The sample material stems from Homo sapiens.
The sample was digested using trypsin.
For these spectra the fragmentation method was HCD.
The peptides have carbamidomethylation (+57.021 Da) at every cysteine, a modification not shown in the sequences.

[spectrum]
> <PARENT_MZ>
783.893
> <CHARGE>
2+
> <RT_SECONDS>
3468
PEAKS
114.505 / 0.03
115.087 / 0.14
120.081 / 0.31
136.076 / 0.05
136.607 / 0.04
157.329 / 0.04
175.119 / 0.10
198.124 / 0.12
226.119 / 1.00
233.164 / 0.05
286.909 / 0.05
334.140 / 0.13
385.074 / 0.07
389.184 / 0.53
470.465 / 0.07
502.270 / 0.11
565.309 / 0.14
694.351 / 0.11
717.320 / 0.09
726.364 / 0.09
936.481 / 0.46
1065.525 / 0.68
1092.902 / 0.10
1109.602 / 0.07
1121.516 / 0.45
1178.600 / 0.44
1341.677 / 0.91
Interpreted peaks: y_1+ +R at 175.119; y_4+ +NYL at 565.309; y_5+ +E at 694.351; y_7+ +EL at 936.481; y_8+ +E at 1065.525; y_9+ +L at 1178.600; y_10+ +Y at 1341.677; b_2+ +PQ at 226.119; b_3+ +Y at 389.184; b_4+ +L at 502.270; y_11-H2O++ at 726.364; a_2+ at 198.124; imm. Y at 136.076
Candidate: PQYLEELENYLR (99%)
Molecular formula: C71H107N17O23
Calculated mass: 1565.7726 Da
Matched intensity: 74%
Species: Homo sapiens